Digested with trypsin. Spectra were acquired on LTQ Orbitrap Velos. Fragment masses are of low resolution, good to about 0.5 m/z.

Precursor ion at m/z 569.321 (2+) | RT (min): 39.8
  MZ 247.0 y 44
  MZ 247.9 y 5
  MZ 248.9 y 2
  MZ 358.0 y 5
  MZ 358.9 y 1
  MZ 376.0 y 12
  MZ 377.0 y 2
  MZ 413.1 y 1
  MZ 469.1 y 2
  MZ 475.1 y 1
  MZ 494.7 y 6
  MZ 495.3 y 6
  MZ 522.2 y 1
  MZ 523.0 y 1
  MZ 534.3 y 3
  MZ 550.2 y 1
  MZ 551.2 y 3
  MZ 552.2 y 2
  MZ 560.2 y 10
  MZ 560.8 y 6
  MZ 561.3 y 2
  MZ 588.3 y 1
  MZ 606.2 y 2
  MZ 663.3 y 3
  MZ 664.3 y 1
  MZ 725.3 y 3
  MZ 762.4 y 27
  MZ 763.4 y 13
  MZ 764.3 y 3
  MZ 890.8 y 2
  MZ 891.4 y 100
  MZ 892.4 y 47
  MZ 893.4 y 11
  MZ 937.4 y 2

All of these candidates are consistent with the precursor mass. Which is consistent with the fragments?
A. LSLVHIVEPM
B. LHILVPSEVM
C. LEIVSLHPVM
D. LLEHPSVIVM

A

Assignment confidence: almost certain
Assignments: y2 = 247.0, y3-H2O = 358.0, y3-H2O iso1 = 358.9, y3 = 376.0, y3 iso1 = 377.0, y4 = 475.1, b9(2+) = 494.7, b5 = 550.2, parent-H2O(2+) = 560.2, b6 = 663.3, b6 iso1 = 664.3, y6 = 725.3, b7 = 762.4, b7 iso1 = 763.4, b8 = 891.4, b8 iso1 = 892.4, y8 = 937.4